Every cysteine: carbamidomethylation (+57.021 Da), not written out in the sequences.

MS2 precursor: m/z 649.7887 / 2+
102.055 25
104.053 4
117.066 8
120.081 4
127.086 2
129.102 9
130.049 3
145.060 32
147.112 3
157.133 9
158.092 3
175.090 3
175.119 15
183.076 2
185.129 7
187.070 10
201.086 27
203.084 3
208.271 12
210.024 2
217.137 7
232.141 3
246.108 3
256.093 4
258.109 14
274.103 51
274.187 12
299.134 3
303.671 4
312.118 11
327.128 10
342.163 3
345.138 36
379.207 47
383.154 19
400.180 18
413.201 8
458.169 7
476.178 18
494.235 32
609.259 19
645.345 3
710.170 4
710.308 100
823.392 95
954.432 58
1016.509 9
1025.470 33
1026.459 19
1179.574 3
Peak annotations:
* 175.119 = y1 +R
* 232.141 = y2 +G
* 379.207 = y3 +F
* 494.235 = y4 +D
* 609.259 = y5 +D
* 710.308 = y6 +T
* 823.392 = y7 +I
* 954.432 = y8 +M
* 1025.470 = y9 +A
* 145.060 = b2 +SG
* 274.103 = b3 +E
* 345.138 = b4 +A
* 476.178 = b5 +M
* 158.092 = y1-NH3
* 256.093 = b3-H2O
* 327.128 = b4-H2O
* 458.169 = b5-H2O
* 117.066 = a2
* 246.108 = a3
* 175.090 = internal AM-CO
* 183.076 = internal EA-H2O
* 187.070 = internal GE
* 201.086 = internal EA
* 203.084 = internal AM
* 258.109 = internal GEA
* 102.055 = immonium E
* 104.053 = immonium M
* 120.081 = immonium F
Possible peptides:
* SGEAMITDDFGR (confidence 99%)
Calculated mass: 1297.5609 Da | Matched intensity: 80% | Bond coverage: 10 of 11 | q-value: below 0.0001 | Protein: DNA-directed RNA polymerase subunit beta' (rpoC, A0A2S8I1R0) | Precursor neutral mass: 1297.563 Da | Order taken from the database: S1-G2

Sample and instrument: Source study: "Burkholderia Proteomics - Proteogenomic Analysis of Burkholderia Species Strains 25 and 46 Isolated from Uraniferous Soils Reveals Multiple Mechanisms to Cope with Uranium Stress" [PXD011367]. Derived from Burkholderia sp. H5.7(2011). Cleavage enzyme: trypsin. For these measurements the instrument was Q Exactive.